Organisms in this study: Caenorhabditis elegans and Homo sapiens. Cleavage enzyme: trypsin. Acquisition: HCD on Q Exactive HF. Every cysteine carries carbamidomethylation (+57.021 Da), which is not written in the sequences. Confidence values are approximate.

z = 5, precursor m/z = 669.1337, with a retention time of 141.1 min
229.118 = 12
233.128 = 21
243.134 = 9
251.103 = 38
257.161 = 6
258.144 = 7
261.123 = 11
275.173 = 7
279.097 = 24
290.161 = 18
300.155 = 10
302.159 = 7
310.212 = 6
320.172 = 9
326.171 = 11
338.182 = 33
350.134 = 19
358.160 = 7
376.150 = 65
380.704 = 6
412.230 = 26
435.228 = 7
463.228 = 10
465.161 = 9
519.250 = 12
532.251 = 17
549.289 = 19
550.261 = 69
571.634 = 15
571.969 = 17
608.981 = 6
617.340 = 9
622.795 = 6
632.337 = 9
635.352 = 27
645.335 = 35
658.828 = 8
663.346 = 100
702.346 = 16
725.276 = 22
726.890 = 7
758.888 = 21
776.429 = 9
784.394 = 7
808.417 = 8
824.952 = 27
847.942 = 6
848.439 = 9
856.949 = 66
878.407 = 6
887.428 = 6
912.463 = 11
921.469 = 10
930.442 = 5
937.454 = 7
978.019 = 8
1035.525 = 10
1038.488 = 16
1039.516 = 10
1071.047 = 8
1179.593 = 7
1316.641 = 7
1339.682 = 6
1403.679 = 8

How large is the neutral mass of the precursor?
M = (m/z − 1.00728) × 5 = 3340.632 Da.

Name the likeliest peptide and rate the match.
1) HSLPDLPYDYADLEPVISHEIM[Oxidation]QLHHQK, 99%

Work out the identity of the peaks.
275.173 [y2], 412.230 [y3], 549.289 [y4], 1179.593 [y9], 1316.641 [y10], 658.828 [y10^2+], 1403.679 [y11], 702.346 [y11^2+], 758.888 [y12^2+], 808.417 [y13^2+], 856.949 [y14^2+], 571.634 [y14^3+], 921.469 [y15^2+], 978.019 [y16^2+], 1035.525 [y17^2+], 1071.047 [y18^2+], 338.182 [b3], 550.261 [b5], 663.346 [b6], 380.704 [b7^2+], 1038.488 [b9], 257.161 [y2-18], 258.144 [y2-17], 1339.682 [y11-64], 726.890 [y12-64^2+], 824.952 [y14-64^2+], 847.942 [y14-18^2+], 848.439 [y14-17^2+], 912.463 [y15-18^2+], 320.172 [b3-18], 532.251 [b5-18], 645.335 [b6-18], 635.352 [a6], 229.118 [int DL], 233.128 [int PY-28], 243.134 [int LE], 251.103 [int YD-28], 261.123 [int PY], 279.097 [int YD], 300.155 [int ADL], 310.212 [int PVI], 326.171 [int LPD], 350.134 [int DYA], 358.160 [int DLE], 376.150 [int PYD], 465.161 [int DYAD], 725.276 [int PYDYAD], 571.969 [y14^3+ isotope]